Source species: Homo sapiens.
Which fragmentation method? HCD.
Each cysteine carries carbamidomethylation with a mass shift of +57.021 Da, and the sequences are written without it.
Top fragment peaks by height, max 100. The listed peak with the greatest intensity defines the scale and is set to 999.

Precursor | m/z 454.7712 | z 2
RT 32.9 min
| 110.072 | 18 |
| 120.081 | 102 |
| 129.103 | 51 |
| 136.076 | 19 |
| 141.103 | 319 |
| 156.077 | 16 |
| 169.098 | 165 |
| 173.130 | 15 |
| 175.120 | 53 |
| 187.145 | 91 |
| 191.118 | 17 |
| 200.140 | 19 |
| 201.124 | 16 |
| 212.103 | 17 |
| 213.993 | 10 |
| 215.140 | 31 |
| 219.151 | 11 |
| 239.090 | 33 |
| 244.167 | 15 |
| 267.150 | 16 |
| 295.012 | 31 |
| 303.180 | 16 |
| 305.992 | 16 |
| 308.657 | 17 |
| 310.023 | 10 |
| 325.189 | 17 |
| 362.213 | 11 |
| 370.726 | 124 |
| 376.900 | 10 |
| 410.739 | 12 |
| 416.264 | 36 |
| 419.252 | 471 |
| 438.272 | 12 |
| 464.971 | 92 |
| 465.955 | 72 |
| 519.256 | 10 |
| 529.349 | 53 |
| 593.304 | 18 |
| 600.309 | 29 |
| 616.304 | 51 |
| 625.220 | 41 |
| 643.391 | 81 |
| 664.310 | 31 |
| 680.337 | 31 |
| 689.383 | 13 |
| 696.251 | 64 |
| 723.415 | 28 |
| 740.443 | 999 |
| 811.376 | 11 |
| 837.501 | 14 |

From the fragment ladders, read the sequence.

The precursor sits at m/z 454.7712 with charge 2+, so the neutral mass is 907.528 Da.

y series | from C-terminus | start H2O + H+ (19.018):
y1 175.120: +156.102 = R
y2 303.180: +128.060 = Q
y3 416.264: +113.084 = L/I
y4 529.349: +113.085 = L/I
y5 643.391: +114.042 = N
y6 740.443: +97.052 = P
y7 837.501: +97.058 = P
Spacing between the final y ion and MH+: 71.03 = A

For the matched peptide, APPNLIQR, the calculated mass is 907.524 Da. The mass differences alone cannot distinguish L from I.

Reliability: 99%
Assignments: [(141.103, "a2"), (169.098, "b2"), (175.120, "y1"), (212.103, "int PN"), (303.180, "y2"), (325.189, "int PNL"), (362.213, "y6-NH3++"), (370.726, "y6++"), (410.739, "y7-NH3++"), (416.264, "y3"), (419.252, "y7++"), (438.272, "int PNLI"), (529.349, "y4"), (643.391, "y5"), (723.415, "y6-NH3"), (740.443, "y6"), (837.501, "y7")]